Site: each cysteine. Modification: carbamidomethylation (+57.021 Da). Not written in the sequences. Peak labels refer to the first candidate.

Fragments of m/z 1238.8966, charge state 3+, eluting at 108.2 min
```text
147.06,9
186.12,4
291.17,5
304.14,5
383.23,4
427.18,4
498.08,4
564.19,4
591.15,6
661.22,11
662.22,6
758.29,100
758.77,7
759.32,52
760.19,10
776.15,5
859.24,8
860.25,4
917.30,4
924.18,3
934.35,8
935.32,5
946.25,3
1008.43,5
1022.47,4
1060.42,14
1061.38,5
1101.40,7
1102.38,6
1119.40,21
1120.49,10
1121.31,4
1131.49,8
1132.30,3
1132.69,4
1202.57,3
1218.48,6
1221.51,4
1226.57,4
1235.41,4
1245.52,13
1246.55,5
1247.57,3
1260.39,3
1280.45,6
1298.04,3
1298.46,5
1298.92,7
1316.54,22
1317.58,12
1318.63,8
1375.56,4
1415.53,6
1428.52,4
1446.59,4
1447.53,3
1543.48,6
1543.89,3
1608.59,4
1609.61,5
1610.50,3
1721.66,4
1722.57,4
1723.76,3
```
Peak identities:
  758.29 y6
  1316.54 y12
  1119.40 b12
  1060.42 y9
  1245.52 y11
  1317.58 y12 M+1
  661.22 y5 or b7
  1120.49 b12 M+1
  859.24 y7
  934.35 b10
  1131.49 y10
  1101.40 b12-H2O
  1415.53 y13
  935.32 b10 M+1
  1246.55 y11 M+1
  1061.38 y9 M+1
  776.15 b8
  304.14 y2
  1721.66 b18
  860.25 y7 M+1
  564.19 y4
  186.12 b2
  917.30 b10-NH3
  427.18 b5
  1375.56 b29-H2O^2
  498.08 b6
  1722.57 b18 M+1
  1608.59 b17
  1132.30 y10 M+1
  1298.04 y25^2
  946.25 y8
Match: GQPGSAYDGTGQPSAAYLSM(ox)SQGAVANANSTPPPYER at M+1 [moderate] / GQPGSAYDGTGQ(deam)PSAAYLSM(ox)SQGAVANANSTPPPYER [very weak]
The 1 Da shift has two readings: isotope or deamidation.
Observed mass: 3713.668 Da (M+1 peak)

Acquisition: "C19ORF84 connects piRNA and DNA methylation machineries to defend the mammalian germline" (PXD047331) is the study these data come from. The biological material was derived from Mus musculus. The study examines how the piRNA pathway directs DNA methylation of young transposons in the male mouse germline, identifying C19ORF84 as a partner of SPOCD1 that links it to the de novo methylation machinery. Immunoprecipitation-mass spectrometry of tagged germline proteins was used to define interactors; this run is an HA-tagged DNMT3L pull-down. Digest: trypsin. Instrument used: Orbitrap Fusion Lumos. Fragmentation used: HCD. Fragment tolerance: 0.5 m/z.